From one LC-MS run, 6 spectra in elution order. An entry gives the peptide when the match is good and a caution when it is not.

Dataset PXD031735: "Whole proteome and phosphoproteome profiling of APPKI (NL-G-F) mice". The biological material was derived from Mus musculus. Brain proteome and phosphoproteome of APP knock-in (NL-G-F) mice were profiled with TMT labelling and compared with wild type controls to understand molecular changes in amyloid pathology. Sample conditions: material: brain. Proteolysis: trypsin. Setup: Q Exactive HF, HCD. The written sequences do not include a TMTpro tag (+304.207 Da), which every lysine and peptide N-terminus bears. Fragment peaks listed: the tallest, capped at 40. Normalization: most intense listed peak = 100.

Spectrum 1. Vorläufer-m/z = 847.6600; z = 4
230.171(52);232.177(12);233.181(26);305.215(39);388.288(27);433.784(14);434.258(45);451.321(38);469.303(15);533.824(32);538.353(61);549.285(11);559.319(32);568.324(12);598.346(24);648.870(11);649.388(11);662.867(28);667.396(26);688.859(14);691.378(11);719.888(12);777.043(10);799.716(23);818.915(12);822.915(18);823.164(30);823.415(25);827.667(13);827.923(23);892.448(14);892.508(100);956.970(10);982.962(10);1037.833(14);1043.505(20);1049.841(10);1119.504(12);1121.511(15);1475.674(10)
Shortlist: {"EKAEEEGGSEEEGSDRS(ph)PQESK with an M+1 precursor": "probable, 85%", "EKAEEEGGSEEEGS(ph)DRSPQESK with an M+1 precursor": "outside chance, 15%"}
Theoretical neutral mass: 3385.5980 Da; Measured neutral mass: 3386.611 Da (M+1 peak); Order not fixed by the main ion series: S9-E10, G13-S17, P18-Q19
What each peak is (first sequence):
* 451.321 = y1+
* 538.353 = y2+
* 667.396 = y3+
* 892.508 = y5+
* 434.258 = b1+
* 433.784 = b2++
* 469.303 = b3++
* 533.824 = b4++
* 598.346 = b5++
* 662.867 = b6++
* 691.378 = b7++
* 719.888 = b8++
* 827.923 = b10++
* 892.448 = b11++
* 956.970 = b12++
* 649.388 = y3-H2O+
* 559.319 = y7-H3PO4++
* 688.859 = y10-H3PO4++
* 982.962 = y16-H3PO4++
* 818.915 = b10-H2O++
* 822.915 = parent-H3PO4++++
* 305.215 = intact tag
* 823.164 = parent-H3PO4++++ isotope
* 823.415 = parent-H3PO4++++ 2nd isotope

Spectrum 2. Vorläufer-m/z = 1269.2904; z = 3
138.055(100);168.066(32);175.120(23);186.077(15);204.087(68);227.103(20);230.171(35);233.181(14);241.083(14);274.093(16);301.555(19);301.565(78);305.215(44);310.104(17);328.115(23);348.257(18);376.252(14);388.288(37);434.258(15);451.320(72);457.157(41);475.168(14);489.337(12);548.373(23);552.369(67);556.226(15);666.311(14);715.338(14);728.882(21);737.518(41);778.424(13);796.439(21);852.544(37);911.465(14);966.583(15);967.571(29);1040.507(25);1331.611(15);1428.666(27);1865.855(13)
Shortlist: {"KN(deam)DGVKES(ph)SESTNT(ph)TIEDEDTK with an M+1 precursor": "favoured, 70%"}
Measured neutral mass: 3804.849 Da (M+1 peak)
What each peak is:
* 451.320 = y1+
* 552.369 = y2+
* 796.439 = y4+
* 911.465 = y5+
* 1040.507 = y6+
* 737.518 = b1+
* 852.544 = b2+
* 967.571 = b3+
* 778.424 = y4-H2O+
* 305.215 = intact tag

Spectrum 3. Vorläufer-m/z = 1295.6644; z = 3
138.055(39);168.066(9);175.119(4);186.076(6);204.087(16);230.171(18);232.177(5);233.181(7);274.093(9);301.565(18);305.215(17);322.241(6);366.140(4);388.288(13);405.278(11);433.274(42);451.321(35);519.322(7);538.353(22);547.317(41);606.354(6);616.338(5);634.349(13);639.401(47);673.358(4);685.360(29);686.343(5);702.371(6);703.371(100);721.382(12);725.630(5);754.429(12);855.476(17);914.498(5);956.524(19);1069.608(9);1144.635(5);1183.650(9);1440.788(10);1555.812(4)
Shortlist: {"QNSSPPS(ph)SLNKNN(deam)SAIDSGINLTTDTSK with an M+1 precursor": "outside chance, 25%", "QNSSPPS(ph)SLNKN(deam)NSAIDSGINLTTDTSK with an M+1 precursor": "outside chance, 25%", "QNSSPPS(ph)SLN(deam)KNNSAIDSGINLTTDTSK with an M+1 precursor": "outside chance, 20%", "QNSSPPS(ph)SLNKNNSAIDSGINLTTDTSK with an M+2 precursor": "outside chance, 5%"}
Measured neutral mass: 3883.971 Da (M+1 peak)
What each peak is (first sequence):
* 451.321 = y1+
* 538.353 = y2+
* 639.401 = y3+
* 754.429 = y4+
* 855.476 = y5+
* 956.524 = y6+
* 1069.608 = y7+
* 1183.650 = y8+
* 1440.788 = y11+
* 1555.812 = y12+
* 433.274 = b1+
* 547.317 = b2+
* 634.349 = b3+
* 721.382 = b4+
* 616.338 = b3-H2O+
* 703.371 = b4-H2O+
* 405.278 = a1+
* 519.322 = a2+
* 606.354 = a3+
* 305.215 = intact tag

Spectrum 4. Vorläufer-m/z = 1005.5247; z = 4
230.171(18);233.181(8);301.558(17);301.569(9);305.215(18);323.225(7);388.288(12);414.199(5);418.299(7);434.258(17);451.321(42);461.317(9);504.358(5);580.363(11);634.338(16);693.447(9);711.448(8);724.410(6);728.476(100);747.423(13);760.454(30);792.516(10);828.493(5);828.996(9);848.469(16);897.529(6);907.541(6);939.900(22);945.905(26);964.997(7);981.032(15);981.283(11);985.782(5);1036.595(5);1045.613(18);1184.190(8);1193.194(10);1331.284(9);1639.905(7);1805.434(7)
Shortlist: {"EAELTPENIAAAREES(ph)EPEVKEDVIEK with an M+1 precursor": "probable, 85%"}
Theoretical neutral mass: 4017.0653 Da; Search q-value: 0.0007; Measured neutral mass: 4018.070 Da (M+1 peak); Order not fixed by the main ion series: A2-E3, P6-E15, S16-E17, P18-K21
What each peak is:
* 451.321 = y1+
* 580.363 = y2+
* 693.447 = y3+
* 792.516 = y4+
* 907.541 = y5+
* 1036.595 = y6+
* 897.529 = y10++
* 434.258 = b1+
* 634.338 = b3+
* 747.423 = b4+
* 848.469 = b5+
* 964.997 = b15++
* 305.215 = intact tag

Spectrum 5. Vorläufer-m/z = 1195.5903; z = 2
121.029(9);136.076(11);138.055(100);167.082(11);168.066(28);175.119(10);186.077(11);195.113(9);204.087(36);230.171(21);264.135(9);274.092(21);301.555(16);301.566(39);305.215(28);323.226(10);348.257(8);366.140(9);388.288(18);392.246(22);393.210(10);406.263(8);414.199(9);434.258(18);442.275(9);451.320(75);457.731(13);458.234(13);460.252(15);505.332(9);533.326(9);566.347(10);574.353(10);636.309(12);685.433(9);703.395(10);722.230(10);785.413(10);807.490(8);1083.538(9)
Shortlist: {"SLS(ph)ESYELSSDLQDK with an M+1 precursor": "favoured, 65%", "SLSESY(ph)ELSSDLQDK with an M+1 precursor": "outside chance, 10%", "SLSES(ph)YELSSDLQDK with an M+1 precursor": "outside chance, 10%"}
Measured neutral mass: 2389.166 Da (M+1 peak)
What each peak is (first sequence):
* 451.320 = y1+
* 566.347 = y2+
* 807.490 = y4+
* 392.246 = b1+
* 505.332 = b2+
* 574.353 = b3-H3PO4+
* 703.395 = b4-H3PO4+
* 136.076 = imm(Y)
* 305.215 = intact tag

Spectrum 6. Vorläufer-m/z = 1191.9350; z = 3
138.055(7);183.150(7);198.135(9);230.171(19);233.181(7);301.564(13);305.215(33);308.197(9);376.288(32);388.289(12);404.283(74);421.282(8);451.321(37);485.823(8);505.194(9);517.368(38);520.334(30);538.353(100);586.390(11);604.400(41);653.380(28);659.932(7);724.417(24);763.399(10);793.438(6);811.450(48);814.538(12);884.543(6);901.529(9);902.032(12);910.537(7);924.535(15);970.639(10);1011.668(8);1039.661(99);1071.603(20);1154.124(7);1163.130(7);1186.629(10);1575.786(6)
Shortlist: {"VLSPLRS(ph)PPLLGSES(ph)PYEDFLSADSK with an M+1 precursor": "favoured, 80%", "VLSPLRS(ph)PPLLGS(ph)ESPYEDFLSADSK with an M+1 precursor": "outside chance, 15%"}
Measured neutral mass: 3572.783 Da (M+1 peak)
What each peak is (first sequence):
* 451.321 = y1+
* 538.353 = y2+
* 653.380 = y3+
* 724.417 = y4+
* 811.450 = y5+
* 924.535 = y6+
* 1071.603 = y7+
* 1186.629 = y8+
* 1575.786 = y11+
* 404.283 = b1+
* 517.368 = b2+
* 604.400 = b3+
* 814.538 = b5+
* 970.639 = b6+
* 485.823 = b6++
* 793.438 = y5-H2O+
* 586.390 = b3-H2O+
* 1039.661 = b7-H3PO4+
* 376.288 = a1+
* 308.197 = PPL internal
* 421.282 = PPLL internal
* 505.194 = PYED internal
* 305.215 = intact tag